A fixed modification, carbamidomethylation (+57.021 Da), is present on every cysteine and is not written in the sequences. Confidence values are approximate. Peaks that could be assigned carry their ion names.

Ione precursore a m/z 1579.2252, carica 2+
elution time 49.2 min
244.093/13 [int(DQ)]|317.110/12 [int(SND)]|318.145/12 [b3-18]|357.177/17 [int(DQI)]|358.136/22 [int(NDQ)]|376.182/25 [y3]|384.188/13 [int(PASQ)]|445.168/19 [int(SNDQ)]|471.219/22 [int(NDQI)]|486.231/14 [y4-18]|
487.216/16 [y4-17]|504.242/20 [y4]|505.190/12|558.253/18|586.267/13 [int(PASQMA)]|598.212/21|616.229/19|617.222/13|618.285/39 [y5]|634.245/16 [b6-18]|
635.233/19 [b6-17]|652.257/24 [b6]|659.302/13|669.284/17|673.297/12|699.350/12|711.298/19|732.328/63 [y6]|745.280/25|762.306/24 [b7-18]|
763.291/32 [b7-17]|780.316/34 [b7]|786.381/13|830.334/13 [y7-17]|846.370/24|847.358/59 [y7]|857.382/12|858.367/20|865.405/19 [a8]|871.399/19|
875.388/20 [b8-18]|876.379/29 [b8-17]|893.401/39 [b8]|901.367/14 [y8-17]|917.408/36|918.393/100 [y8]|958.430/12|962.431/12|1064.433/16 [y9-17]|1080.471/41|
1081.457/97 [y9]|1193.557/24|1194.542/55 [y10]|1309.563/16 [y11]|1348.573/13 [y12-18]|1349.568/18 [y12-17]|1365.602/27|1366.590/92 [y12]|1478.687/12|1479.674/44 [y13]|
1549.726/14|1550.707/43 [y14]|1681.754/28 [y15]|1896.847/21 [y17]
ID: FSTSNDQIISPASQMALGDIYAN(deam)NNQNDK
Reliability: 90%
Also possible: FSTSNDQIISPASQMALGDIYANN(deam)NQNDK (prob. 5%)
Mods: deamidation on N23 | Theoretical neutral mass: 3156.4306 Da | Precursor error: +1.7 ppm | Matched intensity: 73% | Cleavages seen: 17 of 28 | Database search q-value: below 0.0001 | Measured neutral mass: 3156.436 Da | Residues whose order the peaks leave open: F1-D6, I9-A12, S13-Q14, N27-K29

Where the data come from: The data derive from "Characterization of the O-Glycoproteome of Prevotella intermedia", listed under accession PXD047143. The sample comes from Prevotella intermedia ATCC 25611 = DSM 20706. Sample details: strain: ATCC 25611. The proteins were cleaved with trypsin. Acquired on Orbitrap Fusion Lumos.